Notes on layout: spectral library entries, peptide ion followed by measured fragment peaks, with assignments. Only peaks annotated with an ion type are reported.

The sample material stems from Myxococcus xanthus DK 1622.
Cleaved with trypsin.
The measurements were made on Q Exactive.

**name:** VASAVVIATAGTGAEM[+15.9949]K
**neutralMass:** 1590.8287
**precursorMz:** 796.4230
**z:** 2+
Ion m/z | Abundance | label
----- | ----- | -----
129.1027 | 0.18 | y1-H2O
171.1126 | 0.18 | b2
240.1351 | 0.21 | b3-H2O
258.1439 | 0.26 | b3
311.1718 | 0.50 | b4-H2O
329.1832 | 0.83 | b4
357.2125 | 0.16 | int SAVV
400.2584 | 0.19 | a5
410.2383 | 0.17 | b5-H2O
428.2519 | 1.00 | b5
645.3176 | 0.44 | y7-CH4SO
709.3185 | 0.45 | y7
780.3555 | 0.24 | y8
881.4044 | 0.54 | y9
888.4387 | 0.17 | y10-CH4SO
952.4376 | 0.70 | y10
1065.5220 | 0.72 | y11
1100.5955 | 0.22 | y12-CH4SO
1164.5916 | 0.65 | y12
Estimated probability: 0.99

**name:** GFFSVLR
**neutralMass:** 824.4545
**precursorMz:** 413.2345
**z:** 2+
Ion m/z | Abundance | label
----- | ----- | -----
72.0816 | 0.47 | imm(V)
86.0971 | 0.61 | imm(L/I)
120.0810 | 1.00 | imm(F)
158.0929 | 0.02 | y1-NH3
159.1127 | 0.05 | int SV-CO
175.1188 | 0.16 | y1
177.1022 | 0.58 | a2
187.1072 | 0.03 | int SV
205.0976 | 0.09 | b2
207.1122 | 0.02 | int FS-CO
235.1071 | 0.01 | int FS
271.1766 | 0.06 | y2-NH3
288.2029 | 0.05 | y2
387.2713 | 0.06 | y3
404.2262 | 0.01 | precursor-H2O^2
474.3042 | 0.29 | y4
621.3720 | 0.32 | y5
Estimated probability: 0.99

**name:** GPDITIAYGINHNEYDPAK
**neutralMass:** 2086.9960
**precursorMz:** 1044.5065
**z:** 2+
Ion m/z | Abundance | label
----- | ----- | -----
147.1129 | 0.18 | y1
155.0819 | 0.08 | b2
169.0973 | 0.08 | int PA
213.0870 | 0.19 | int PD
215.1392 | 0.06 | int IT
218.1507 | 0.11 | y2
270.1085 | 0.74 | b3
315.2028 | 1.00 | y3
326.1713 | 0.08 | int PDI
355.1976 | 0.42 | a4
383.1935 | 0.20 | b4
430.2294 | 0.10 | y4
456.2456 | 0.11 | a5
466.2310 | 0.18 | b5-H2O
484.2416 | 0.18 | b5
569.3318 | 0.10 | a6
579.3129 | 0.16 | b6-H2O
593.2966 | 0.08 | y5
597.3261 | 0.07 | b6
650.3504 | 0.12 | b7-H2O
668.3630 | 0.06 | b7
746.3425 | 0.06 | y13^2
836.3741 | 0.11 | y7
853.4152 | 0.07 | y15^2
973.4367 | 0.11 | y8
1087.4863 | 0.21 | y9
1200.5579 | 0.09 | y10
1257.5862 | 0.54 | y11
1403.6261 | 0.09 | y12-NH3
1420.6492 | 0.47 | y12
1474.6642 | 0.07 | y13-NH3
1491.6887 | 0.58 | y13
1604.7694 | 0.18 | y14
1705.8342 | 0.21 | y15
1756.7830 | 0.06 | b16-NH3
1773.8077 | 0.26 | b16
Estimated probability: 0.99

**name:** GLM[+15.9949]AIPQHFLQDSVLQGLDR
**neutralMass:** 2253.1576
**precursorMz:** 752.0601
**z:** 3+
Ion m/z | Abundance | label
----- | ----- | -----
171.1132 | 0.32 | b2
175.1194 | 0.53 | y1
219.0801 | 0.37 | int M[+15.9949]A
226.1190 | 0.21 | int PQ
242.1502 | 0.18 | int LQ
285.1338 | 0.17 | int HF
318.1483 | 0.93 | b3
332.1628 | 0.35 | int LM[+15.9949]A
357.1759 | 0.15 | int LQD
361.1907 | 0.17 | a4
363.1760 | 0.30 | int PQH
389.1855 | 1.00 | b4
438.2725 | 0.16 | b5-CH4SO
460.2524 | 0.57 | y4
474.2750 | 0.28 | a5
502.2713 | 0.23 | b5
510.2473 | 0.21 | int PQHF
571.2841 | 0.15 | y5-NH3
588.3093 | 0.38 | y5
623.3304 | 0.23 | int PQHFL
701.3951 | 0.72 | y6
764.3996 | 0.49 | y13^2
800.4597 | 0.24 | y7
868.4414 | 0.23 | y15-NH3^2
876.9564 | 0.86 | y15^2
887.4965 | 0.42 | y8
933.4911 | 0.13 | y16^2
1002.5228 | 0.46 | y9
1130.5811 | 0.50 | y10
1243.6700 | 0.43 | y11
1390.7335 | 0.41 | y12
Estimated probability: 0.99

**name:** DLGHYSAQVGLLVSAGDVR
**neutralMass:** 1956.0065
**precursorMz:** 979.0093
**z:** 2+
Ion m/z | Abundance | label
----- | ----- | -----
136.0759 | 0.22 | imm(Y)
175.1188 | 0.86 | y1
201.1236 | 0.36 | a2
229.1181 | 0.09 | b2
244.0932 | 0.23 | int AGD
274.1874 | 1.00 | y2
395.2043 | 0.27 | a4
423.1992 | 0.64 | b4
558.2668 | 0.29 | a5
586.2635 | 0.36 | b5
604.3039 | 0.27 | y6
655.2791 | 0.12 | b6-H2O
673.2963 | 0.10 | b6
703.3720 | 0.09 | y7
726.3297 | 0.11 | b7-H2O
744.3289 | 0.11 | b7
816.4504 | 0.14 | y8
970.5039 | 0.27 | precursor-NH3^2
971.4631 | 0.24 | b9
986.5634 | 0.58 | y10
1124.5250 | 0.63 | b11-NH3
1213.6864 | 0.34 | y12
1284.7196 | 0.28 | y13
1371.7710 | 0.62 | y14
1534.8274 | 0.52 | y15
Estimated probability: 0.99

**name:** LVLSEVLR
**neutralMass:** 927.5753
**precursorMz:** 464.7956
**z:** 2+
Ion m/z | Abundance | label
----- | ----- | -----
72.0816 | 0.29 | imm(V)
84.0451 | 0.06 | imm(E-H2O)
86.0971 | 1.00 | imm(L/I)
102.0554 | 0.04 | imm(E)
112.0871 | 0.01 | imm(R-NH3)
158.0923 | 0.03 | y1-NH3
173.1285 | 0.02 | int LS-CO
175.1190 | 0.15 | y1
183.1122 | 0.01 | int LS-H2O
185.1648 | 0.44 | a2
201.1228 | 0.03 | int LS
213.1597 | 0.17 | b2
271.1757 | 0.02 | y2-NH3
288.2025 | 0.06 | y2
387.2705 | 0.03 | y3
516.3137 | 0.03 | y4
603.3449 | 0.17 | y5
716.4292 | 0.34 | y6
815.4935 | 0.04 | y7
Estimated probability: 0.99